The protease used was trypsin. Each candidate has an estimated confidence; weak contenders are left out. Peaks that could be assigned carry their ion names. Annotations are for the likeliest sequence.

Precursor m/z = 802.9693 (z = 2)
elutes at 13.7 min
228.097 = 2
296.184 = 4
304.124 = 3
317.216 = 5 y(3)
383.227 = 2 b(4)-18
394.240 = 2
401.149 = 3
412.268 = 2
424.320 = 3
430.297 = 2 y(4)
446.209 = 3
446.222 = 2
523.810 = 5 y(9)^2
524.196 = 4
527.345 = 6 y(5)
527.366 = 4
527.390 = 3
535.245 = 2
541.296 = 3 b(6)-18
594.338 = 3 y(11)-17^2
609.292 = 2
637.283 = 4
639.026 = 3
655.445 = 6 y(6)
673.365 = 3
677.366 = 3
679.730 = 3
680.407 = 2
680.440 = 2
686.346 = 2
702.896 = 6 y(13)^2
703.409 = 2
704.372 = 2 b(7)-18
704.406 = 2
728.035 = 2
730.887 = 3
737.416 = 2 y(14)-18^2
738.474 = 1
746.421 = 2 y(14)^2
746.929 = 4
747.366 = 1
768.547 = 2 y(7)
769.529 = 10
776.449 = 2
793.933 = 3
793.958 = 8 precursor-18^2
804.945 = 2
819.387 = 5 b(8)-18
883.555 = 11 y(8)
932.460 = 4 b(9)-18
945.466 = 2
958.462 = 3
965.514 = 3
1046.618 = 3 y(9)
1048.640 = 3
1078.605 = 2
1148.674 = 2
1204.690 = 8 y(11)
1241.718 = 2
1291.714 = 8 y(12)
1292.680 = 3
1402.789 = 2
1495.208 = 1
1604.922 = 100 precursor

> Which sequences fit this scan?
LSISGTYDLKPLLGK (0.99)